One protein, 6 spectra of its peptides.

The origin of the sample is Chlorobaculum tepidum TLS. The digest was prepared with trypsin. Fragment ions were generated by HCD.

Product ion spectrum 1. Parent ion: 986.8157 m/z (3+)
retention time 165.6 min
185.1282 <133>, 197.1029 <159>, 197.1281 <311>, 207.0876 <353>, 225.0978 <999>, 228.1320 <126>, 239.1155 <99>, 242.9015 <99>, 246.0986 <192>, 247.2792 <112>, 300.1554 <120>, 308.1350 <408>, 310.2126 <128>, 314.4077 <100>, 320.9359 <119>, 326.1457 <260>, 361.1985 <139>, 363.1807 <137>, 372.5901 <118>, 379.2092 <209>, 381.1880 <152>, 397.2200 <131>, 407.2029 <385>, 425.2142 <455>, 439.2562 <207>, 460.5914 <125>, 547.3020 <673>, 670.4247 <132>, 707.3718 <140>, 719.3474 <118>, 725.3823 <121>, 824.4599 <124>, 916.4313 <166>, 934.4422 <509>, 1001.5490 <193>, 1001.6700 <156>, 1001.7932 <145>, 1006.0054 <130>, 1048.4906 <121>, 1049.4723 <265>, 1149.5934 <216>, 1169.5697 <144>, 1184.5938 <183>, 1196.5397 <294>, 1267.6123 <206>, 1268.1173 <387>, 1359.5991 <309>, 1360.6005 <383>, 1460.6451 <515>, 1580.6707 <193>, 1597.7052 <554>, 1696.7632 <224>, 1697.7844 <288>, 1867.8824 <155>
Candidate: HSTVPVIETGAGIVHTYFDQSGDLAMGR (prob. 99%)
Labelled peaks: [(225.0978, "b2+"), (547.3020, "y5+"), (1597.7052, "y14+"), (1460.6451, "y13+"), (934.4422, "y9+"), (425.2142, "b4+"), (308.1350, "b3-H2O+"), (1268.1173, "y24++ iso1"), (407.2029, "b4-H2O+"), (1360.6005, "y12+ iso1"), (207.0876, "b2-H2O+"), (197.1281, "internal-VP"), (1359.5991, "y12+"), (1196.5397, "y11+"), (1049.4723, "y10+"), (326.1457, "b3+"), (1696.7632, "y15+"), (1149.5934, "b12+"), (439.2562, "internal-PVIE"), (1267.6123, "y24++"), (1580.6707, "y14-NH3+"), (916.4313, "y9-H2O+"), (197.1029, "a2+"), (1169.5697, "y22++"), (363.1807, "y3+"), (185.1282, "internal-LA"), (397.2200, "a4+"), (310.2126, "internal-PVI"), (1048.4906, "y20++"), (300.1554, "internal-DLA"), (719.3474, "y7+"), (239.1155, "internal-HT")]

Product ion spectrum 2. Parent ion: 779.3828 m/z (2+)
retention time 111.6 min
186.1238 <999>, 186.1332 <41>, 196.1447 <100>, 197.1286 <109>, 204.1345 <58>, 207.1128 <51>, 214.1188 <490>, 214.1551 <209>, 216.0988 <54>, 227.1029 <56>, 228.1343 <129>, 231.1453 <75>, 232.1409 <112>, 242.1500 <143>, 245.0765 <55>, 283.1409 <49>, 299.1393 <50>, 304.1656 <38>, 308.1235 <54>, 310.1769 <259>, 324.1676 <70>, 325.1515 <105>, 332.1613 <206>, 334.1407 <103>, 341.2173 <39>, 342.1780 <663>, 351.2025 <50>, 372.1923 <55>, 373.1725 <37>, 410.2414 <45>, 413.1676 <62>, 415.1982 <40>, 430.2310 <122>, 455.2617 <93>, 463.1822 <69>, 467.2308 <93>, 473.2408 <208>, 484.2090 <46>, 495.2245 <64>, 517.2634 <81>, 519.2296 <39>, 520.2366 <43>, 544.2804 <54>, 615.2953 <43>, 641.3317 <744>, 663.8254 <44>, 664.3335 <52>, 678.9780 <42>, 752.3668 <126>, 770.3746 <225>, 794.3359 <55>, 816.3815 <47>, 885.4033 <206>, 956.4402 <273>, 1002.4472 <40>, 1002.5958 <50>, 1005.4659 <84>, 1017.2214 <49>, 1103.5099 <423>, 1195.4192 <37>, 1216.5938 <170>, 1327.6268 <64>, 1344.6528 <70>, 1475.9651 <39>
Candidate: NVQIFADEPAYYK (prob. 99%)
Labelled peaks: [(186.1238, "a2+"), (641.3317, "y5+"), (342.1780, "b3+"), (214.1188, "b2+"), (1103.5099, "y9+"), (956.4402, "y8+"), (310.1769, "y2+"), (770.3746, "y6+"), (214.1551, "internal-QI-CO"), (473.2408, "y3+"), (332.1613, "internal-PAY"), (885.4033, "y7+"), (1216.5938, "y10+"), (242.1500, "internal-QI"), (228.1343, "internal-VQ"), (752.3668, "y6-H2O+"), (325.1515, "b3-NH3+"), (334.1407, "internal-FAD"), (455.2617, "b4+"), (324.1676, "b3-H2O+"), (1344.6528, "y11+"), (463.1822, "internal-FADE"), (1327.6268, "y11-NH3+"), (495.2245, "internal-PAYY"), (413.1676, "internal-ADEP"), (227.1029, "internal-EP"), (245.0765, "internal-DE"), (544.2804, "y4+"), (663.8254, "y11-H2O++"), (341.2173, "internal-VQI")]

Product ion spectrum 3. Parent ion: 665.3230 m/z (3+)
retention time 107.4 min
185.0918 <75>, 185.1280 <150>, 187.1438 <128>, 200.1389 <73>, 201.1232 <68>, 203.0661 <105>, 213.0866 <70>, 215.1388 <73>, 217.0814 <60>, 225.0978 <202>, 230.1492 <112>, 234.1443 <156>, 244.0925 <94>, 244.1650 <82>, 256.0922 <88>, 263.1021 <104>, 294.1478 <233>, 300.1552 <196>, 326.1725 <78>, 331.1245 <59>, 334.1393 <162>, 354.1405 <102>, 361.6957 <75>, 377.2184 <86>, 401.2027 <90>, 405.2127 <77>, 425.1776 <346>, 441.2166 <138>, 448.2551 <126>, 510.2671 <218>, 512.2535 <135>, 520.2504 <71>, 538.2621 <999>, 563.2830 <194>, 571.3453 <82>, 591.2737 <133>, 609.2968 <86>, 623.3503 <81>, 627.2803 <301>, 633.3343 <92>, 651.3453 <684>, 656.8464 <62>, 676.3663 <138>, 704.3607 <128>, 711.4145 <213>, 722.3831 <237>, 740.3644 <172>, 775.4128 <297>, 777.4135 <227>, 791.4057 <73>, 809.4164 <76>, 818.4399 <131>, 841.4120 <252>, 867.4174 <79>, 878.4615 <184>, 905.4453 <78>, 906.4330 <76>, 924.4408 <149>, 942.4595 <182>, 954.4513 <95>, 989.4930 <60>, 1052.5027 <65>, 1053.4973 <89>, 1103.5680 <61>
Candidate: HSEAIIASDQTTIDAFM(ox)K (prob. 99%)
Labelled peaks: [(538.2621, "b5+"), (651.3453, "b6+"), (425.1776, "b4+"), (627.2803, "y5+"), (841.4120, "y7+"), (722.3831, "b7+"), (294.1478, "y2+"), (777.4135, "y7-CH4SO+"), (510.2671, "a5+"), (225.0978, "b2+"), (300.1552, "internal-IDA"), (563.2830, "y5-CH4SO+"), (878.4615, "y8-CH4SO+"), (942.4595, "y8+"), (740.3644, "y6+"), (334.1393, "internal-DAF"), (185.1280, "internal-AI"), (924.4408, "b9+"), (441.2166, "y3+"), (676.3663, "y6-CH4SO+"), (512.2535, "y4+"), (187.1438, "internal-TI-CO"), (448.2551, "y4-CH4SO+"), (230.1492, "y2-CH4SO+"), (203.0661, "internal-SD"), (354.1405, "b3+"), (244.0925, "internal-DQ"), (633.3343, "b6-H2O+"), (401.2027, "internal-SEAI"), (1053.4973, "y9-NH3+"), (377.2184, "y3-CH4SO+"), (623.3503, "a6+"), (326.1725, "b6++"), (405.2127, "b8++"), (906.4330, "b9-H2O+"), (809.4164, "b8+"), (361.6957, "b7++"), (215.1388, "internal-TI"), (791.4057, "b8-H2O+"), (520.2504, "b5-H2O+"), (1052.5027, "b10+"), (217.0814, "internal-SE"), (331.1245, "internal-SDQ")]

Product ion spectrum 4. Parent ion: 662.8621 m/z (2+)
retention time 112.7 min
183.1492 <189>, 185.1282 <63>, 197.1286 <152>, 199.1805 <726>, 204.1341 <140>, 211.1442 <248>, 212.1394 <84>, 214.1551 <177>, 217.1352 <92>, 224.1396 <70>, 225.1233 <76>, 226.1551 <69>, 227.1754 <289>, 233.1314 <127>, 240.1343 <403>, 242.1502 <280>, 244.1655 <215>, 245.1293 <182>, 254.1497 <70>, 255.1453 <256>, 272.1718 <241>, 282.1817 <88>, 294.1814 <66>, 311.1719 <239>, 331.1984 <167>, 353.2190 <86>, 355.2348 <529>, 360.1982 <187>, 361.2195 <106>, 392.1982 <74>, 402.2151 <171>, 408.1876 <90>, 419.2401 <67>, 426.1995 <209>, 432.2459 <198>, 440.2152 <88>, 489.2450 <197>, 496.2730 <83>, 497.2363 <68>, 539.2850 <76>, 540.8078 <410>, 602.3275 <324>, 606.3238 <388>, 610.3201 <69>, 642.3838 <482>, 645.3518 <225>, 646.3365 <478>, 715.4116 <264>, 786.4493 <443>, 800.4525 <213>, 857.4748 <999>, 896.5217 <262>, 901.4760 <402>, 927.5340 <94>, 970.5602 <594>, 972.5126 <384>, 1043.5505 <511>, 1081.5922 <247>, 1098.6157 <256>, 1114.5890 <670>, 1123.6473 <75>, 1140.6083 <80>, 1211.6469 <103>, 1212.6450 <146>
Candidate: IPAAADAILEANR (prob. 99%)
Labelled peaks: [(1114.5890, "y11+"), (1043.5505, "y10+"), (786.4493, "y7+"), (240.1343, "internal-PAA"), (901.4760, "y8+"), (606.3238, "y12++"), (972.5126, "y9+"), (602.3275, "y5+"), (715.4116, "y6+"), (211.1442, "b2+"), (311.1719, "internal-PAAA"), (426.1995, "internal-PAAAD"), (489.2450, "y4+"), (183.1492, "a2+"), (360.1982, "y3+"), (1212.6450, "y12+ iso1"), (1211.6469, "y12+"), (282.1817, "b3+"), (353.2190, "b4+"), (539.2850, "b6+"), (610.3201, "b7+"), (497.2363, "internal-PAAADA")]
Apparently also in the isolation window: IIQLGGTPLTSPK, 2+, precursor 662.90. Ions: b2+ 227.1754, y2+ 244.1655, y3+ 331.1984, b3+ 355.2348, y4+ 432.2459, y6+ 642.3838, y8+ 800.4525, y9+ 857.4748, y10+ 970.5602, y11+ 1098.6157

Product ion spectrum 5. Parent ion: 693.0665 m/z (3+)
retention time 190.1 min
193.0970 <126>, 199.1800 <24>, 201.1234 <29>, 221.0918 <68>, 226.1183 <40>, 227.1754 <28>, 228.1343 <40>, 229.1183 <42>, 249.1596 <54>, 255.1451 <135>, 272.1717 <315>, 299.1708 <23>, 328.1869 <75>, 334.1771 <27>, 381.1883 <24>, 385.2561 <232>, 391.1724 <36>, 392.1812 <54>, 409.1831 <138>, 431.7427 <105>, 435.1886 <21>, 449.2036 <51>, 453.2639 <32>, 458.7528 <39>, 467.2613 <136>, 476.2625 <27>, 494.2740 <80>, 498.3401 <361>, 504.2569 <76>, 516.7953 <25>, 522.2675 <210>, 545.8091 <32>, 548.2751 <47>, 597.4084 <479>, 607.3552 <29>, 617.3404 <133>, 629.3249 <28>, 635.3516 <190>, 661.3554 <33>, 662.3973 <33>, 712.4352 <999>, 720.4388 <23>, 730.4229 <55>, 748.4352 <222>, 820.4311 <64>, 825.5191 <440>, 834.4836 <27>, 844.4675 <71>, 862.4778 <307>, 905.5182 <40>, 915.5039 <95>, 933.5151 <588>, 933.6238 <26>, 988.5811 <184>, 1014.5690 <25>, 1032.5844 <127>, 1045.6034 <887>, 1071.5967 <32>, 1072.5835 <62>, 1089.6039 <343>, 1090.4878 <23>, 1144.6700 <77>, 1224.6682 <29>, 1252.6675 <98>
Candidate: EAAHILLNAVGYIDVIIPR (prob. 99%)
Labelled peaks: [(712.4352, "y6+"), (1045.6034, "y9+"), (933.5151, "b9+"), (597.4084, "y5+"), (825.5191, "y7+"), (498.3401, "y4+"), (1089.6039, "b11+"), (272.1717, "y2+"), (862.4778, "b8+"), (385.2561, "y3+"), (748.4352, "b7+"), (522.2675, "b5+"), (635.3516, "b6+"), (988.5811, "y8+"), (409.1831, "b4+"), (467.2613, "b9++"), (255.1451, "y2-NH3+"), (617.3404, "b6-H2O+"), (1032.5844, "b10+"), (193.0970, "internal-GY-CO"), (431.7427, "b8++"), (1252.6675, "b12+"), (915.5039, "b9-H2O+"), (494.2740, "a5+"), (1144.6700, "y10+"), (504.2569, "b5-H2O+"), (328.1869, "internal-IDV"), (844.4675, "b8-H2O+"), (221.0918, "internal-GY"), (1072.5835, "b11-NH3+"), (730.4229, "b7-H2O+"), (392.1812, "internal-YID"), (449.2036, "internal-GYID"), (229.1183, "internal-ID"), (228.1343, "internal-LN"), (905.5182, "a9+"), (458.7528, "b9-NH3++"), (391.1724, "b4-H2O+"), (1071.5967, "b11-H2O+"), (607.3552, "a6+"), (1224.6682, "a12+"), (201.1234, "internal-ID-CO"), (227.1754, "internal-IL"), (834.4836, "a8+"), (334.1771, "internal-GYI"), (1014.5690, "b10-H2O+"), (516.7953, "b10++"), (381.1883, "a4+"), (199.1800, "internal-IL-CO"), (299.1708, "internal-LNA"), (720.4388, "a7+")]

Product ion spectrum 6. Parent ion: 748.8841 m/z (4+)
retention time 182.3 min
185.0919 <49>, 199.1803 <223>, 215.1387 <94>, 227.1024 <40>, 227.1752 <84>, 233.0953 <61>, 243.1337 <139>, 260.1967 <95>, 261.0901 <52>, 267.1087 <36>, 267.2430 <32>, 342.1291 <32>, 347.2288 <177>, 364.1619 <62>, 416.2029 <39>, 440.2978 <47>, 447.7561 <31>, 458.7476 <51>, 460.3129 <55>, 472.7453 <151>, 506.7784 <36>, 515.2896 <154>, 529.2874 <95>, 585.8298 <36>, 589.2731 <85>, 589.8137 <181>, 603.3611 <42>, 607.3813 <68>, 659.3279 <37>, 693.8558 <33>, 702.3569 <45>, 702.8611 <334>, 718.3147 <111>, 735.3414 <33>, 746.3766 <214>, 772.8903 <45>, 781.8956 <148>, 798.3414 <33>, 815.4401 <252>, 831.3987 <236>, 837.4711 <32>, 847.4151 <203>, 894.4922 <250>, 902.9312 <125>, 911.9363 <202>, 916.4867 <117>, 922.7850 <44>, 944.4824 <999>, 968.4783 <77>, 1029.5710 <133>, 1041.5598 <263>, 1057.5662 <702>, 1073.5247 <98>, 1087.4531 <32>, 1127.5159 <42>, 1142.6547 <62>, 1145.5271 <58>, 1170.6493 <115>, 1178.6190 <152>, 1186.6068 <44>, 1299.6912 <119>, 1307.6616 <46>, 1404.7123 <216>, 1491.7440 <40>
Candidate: LLGRYPDELLEMASPEHFGTEFLSLK (prob. 99%)
Labelled peaks: [(944.4824, "b8+"), (1057.5662, "b9+"), (702.8611, "y12++"), (1041.5598, "y9+"), (815.4401, "b7+"), (894.4922, "y8+"), (199.1803, "a2+"), (1404.7123, "y12+"), (746.3766, "y13++"), (847.4151, "y15++"), (911.9363, "y16++"), (589.8137, "y10++"), (347.2288, "y3+"), (1178.6190, "y10+"), (472.7453, "b8++"), (781.8956, "y14++"), (243.1337, "internal-EL"), (1029.5710, "a9+"), (902.9312, "y16-H2O++"), (1299.6912, "b11+"), (916.4867, "a8+"), (1170.6493, "b10+"), (260.1967, "y2+"), (529.2874, "b9++"), (215.1387, "internal-EL-CO"), (227.1752, "b2+"), (968.4783, "y17++"), (607.3813, "y5+"), (364.1619, "internal-PEH"), (1142.6547, "a10+"), (233.0953, "internal-EM-CO"), (460.3129, "y4+"), (261.0901, "internal-EM"), (185.0919, "internal-SP"), (440.2978, "b4+"), (1307.6616, "y11+"), (772.8903, "y14-H2O++"), (922.7850, "y24+++"), (603.3611, "b5+"), (1491.7440, "y13+"), (227.1024, "internal-PE"), (585.8298, "b10++"), (267.1087, "internal-EH"), (693.8558, "y12-H2O++"), (342.1291, "internal-PDE"), (837.4711, "y7+")]

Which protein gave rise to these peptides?
Gamma-glutamyl phosphate reductase (proA, Q8KCE9).

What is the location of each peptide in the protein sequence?
IPAAADAILEANR (40-52), EAAHILLNAVGYIDVIIPR (183-201), HSTVPVIETGAGIVHTYFDQSGDLAMGR (213-240), NVQIFADEPAYYK (281-293), LLGRYPDELLEMASPEHFGTEFLSLK (294-319), HSEAIIASDQTTIDAFMK (342-359).

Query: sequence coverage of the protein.
They account for 117 of the protein's 420 residues (28%).